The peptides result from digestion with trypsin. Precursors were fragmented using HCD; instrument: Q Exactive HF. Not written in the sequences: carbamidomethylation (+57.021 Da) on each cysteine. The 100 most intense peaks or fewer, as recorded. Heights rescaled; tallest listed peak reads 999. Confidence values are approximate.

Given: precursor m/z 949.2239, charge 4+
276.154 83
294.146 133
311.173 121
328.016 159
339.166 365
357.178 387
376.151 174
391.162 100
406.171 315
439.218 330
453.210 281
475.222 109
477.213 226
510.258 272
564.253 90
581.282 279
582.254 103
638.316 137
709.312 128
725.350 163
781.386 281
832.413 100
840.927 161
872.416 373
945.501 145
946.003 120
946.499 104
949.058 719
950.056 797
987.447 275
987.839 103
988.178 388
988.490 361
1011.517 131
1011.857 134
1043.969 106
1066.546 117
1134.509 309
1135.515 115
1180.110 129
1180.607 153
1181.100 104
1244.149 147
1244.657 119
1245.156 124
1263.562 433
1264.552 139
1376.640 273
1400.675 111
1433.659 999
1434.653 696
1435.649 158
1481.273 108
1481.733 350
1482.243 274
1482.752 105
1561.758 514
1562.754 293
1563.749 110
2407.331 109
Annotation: {"276.154": "y2", "439.218": "y3", "510.258": "y4", "638.316": "y6", "725.350": "y7", "872.416": "y8", "987.447": "y9", "1134.509": "y10", "1263.562": "y11", "1376.640": "y12", "1433.659": "y13", "1561.758": "y14", "781.386": "y14++", "1180.110": "y22++", "1244.149": "y23++", "987.839": "y27+++", "1011.517": "y28+++", "357.178": "b3", "339.166": "b3-H2O", "453.210": "b4-H2O", "582.254": "b5-NH3", "376.151": "int(PDY)", "406.171": "int(NQY)", "475.222": "int(PDYV)", "477.213": "int(NQYA)", "1011.857": "y28+++ isotope", "1135.515": "y10 isotope", "1180.607": "y22++ isotope", "1181.100": "y22++ 2nd isotope", "1244.657": "y23++ isotope", "1245.156": "y23++ 2nd isotope", "1434.653": "y13 isotope", "1435.649": "y13 2nd isotope", "1562.754": "y14 isotope", "1563.749": "y14 2nd isotope"}
Interpretation: ENLNQYAPDYVKGTAVNELIKGIEFDFSGAAYEK
Confidence: 0.99
Also possible: none
Molecular formula: C172H257N41O56
Calculated mass: 3792.8523 Da
Share of listed intensity explained: 63%
Bond coverage: 17 of 33
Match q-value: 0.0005
Precursor neutral mass: 3792.866 Da